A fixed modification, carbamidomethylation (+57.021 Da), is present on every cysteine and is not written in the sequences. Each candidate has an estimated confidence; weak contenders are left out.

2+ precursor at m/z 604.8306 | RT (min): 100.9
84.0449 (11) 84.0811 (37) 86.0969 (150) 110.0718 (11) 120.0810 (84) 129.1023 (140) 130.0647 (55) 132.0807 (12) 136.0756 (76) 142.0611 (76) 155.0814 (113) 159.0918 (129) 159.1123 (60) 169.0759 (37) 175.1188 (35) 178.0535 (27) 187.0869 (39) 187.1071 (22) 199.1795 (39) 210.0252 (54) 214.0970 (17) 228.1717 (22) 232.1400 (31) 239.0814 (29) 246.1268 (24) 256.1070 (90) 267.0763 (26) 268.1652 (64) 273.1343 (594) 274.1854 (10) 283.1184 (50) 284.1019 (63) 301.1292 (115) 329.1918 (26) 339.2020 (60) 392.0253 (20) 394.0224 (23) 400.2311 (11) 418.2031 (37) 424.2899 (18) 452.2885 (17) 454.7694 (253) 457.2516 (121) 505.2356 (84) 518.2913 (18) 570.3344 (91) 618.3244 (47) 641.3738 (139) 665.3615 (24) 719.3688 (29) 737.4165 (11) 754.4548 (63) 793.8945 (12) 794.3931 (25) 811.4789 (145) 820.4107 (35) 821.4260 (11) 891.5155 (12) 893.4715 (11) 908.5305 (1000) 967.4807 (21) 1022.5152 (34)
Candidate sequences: {"NWPGLALGAGPR": "very strong, 99%"}
Modified residues: none
Formula: C55H85N17O14
Precursor error: +0.4 ppm
Share of listed intensity explained: 68%
Bond coverage: 9 of 11
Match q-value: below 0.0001
Protein's organism: Pseudomonas aeruginosa
Stretches of unproven order: N1-W2, G10-P11
Identified fragments:
ion	m/z
Imm-L/I	86.0969
internal-PG	155.0814
Imm-W	159.0918
y1	175.1188
internal-PGL	268.1652
a2	273.1343
b2-18	283.1184
b2-17	284.1019
b2	301.1292
y3	329.1918
internal-PGLA	339.2020
y4	400.2311
internal-PGLAL	452.2885
y10(2+)	454.7694
y5	457.2516
y6	570.3344
y7	641.3738
y8	754.4548
y9	811.4789
y10	908.5305
Apparently also in the isolation window: VKPGMPAYFTTLSGEGR, charge 3, m/z 604.31; its peaks: b2 228.1717, y2 232.1400, y4 418.2031, y5 505.2356, y6 618.3244, y7 719.3688, y8 820.4107, y9 967.4807

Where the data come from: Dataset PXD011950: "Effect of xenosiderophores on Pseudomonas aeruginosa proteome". Origin (species): Pseudomonas aeruginosa PAO1. Recorded for this sample: strain: PAO1; material: cell lysate; medium: iron-starvation medium. Digested with trypsin. Instrument of acquisition: Q Exactive.